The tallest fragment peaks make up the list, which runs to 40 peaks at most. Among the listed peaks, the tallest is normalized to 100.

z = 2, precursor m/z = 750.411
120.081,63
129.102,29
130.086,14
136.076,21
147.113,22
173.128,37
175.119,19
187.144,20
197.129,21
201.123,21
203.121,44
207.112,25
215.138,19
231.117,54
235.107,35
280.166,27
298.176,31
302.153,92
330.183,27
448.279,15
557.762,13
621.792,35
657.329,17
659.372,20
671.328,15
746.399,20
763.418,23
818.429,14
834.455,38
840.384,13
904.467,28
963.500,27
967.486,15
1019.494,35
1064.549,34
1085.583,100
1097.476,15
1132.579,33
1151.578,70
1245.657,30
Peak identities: {"y1 +K": 147.11, "y8": 818.43, "y11 +PAV": 1085.58, "b2 +MV": 231.12, "b3 +A": 302.15, "y1-H2O": 129.10, "y1-NH3": 130.09, "a2": 203.12}
Proposed peptide: MVAIPAVLEAGAETK, probability 80%
Measured neutral mass: 1498.807 Da

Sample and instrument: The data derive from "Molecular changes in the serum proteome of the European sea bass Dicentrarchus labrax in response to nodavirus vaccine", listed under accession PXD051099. Sample organism: Dicentrarchus labrax. Peptides were produced with trypsin as the protease. The mass spectrometer was Orbitrap Exploris 480.